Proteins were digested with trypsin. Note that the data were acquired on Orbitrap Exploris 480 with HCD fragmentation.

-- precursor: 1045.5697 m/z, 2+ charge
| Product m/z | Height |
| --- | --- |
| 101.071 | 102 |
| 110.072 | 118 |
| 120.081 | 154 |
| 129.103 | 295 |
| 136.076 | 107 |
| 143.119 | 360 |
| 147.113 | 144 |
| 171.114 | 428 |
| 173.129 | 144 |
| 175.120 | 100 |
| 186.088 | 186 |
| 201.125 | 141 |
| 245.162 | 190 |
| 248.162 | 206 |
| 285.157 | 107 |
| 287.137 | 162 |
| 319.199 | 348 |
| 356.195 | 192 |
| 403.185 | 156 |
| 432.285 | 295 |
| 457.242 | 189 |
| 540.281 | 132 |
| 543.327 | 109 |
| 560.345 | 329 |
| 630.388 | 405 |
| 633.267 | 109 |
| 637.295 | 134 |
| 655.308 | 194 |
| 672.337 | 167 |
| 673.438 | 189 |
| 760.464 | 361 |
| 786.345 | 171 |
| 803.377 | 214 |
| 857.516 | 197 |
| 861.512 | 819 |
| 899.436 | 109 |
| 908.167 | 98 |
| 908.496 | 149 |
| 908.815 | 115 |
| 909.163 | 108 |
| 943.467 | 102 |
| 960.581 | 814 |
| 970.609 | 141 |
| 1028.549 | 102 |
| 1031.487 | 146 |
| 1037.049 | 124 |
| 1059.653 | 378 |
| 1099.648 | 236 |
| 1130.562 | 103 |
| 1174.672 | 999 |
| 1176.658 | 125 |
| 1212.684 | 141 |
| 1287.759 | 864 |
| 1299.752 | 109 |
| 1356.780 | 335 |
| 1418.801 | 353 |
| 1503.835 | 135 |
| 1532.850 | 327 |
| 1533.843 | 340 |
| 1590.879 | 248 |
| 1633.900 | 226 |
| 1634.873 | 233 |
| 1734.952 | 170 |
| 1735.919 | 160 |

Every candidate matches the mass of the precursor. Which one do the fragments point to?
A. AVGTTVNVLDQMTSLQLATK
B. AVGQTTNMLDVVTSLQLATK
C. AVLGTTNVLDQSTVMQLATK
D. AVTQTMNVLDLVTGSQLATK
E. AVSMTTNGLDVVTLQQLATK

Selected: B, AVGQTTNMLDVVTSLQLATK.

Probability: 0.99
Assigned peaks:
101.071 imm Q
129.103 y1-H2O
143.119 a2
147.113 y1
171.114 b2
173.129 internal-VT-CO
186.088 internal-GQ
201.125 internal-VT
248.162 y2
285.157 internal-VGQ
287.137 internal-GQT
319.199 y3
356.195 b4
432.285 y4
457.242 b5
540.281 b6-H2O
560.345 y5
655.308 b7-NH3
672.337 b7
673.438 y6
760.464 y7
786.345 b8-NH3
803.377 b8
861.512 y8
899.436 b9-NH3
960.581 y9
1031.487 b10
1037.049 prec-NH3++
1059.653 y10
1130.562 b11
1174.672 y11
1287.759 y12
1418.801 y13
1532.850 y14
1533.843 y14 iso1
1633.900 y15
1734.952 y16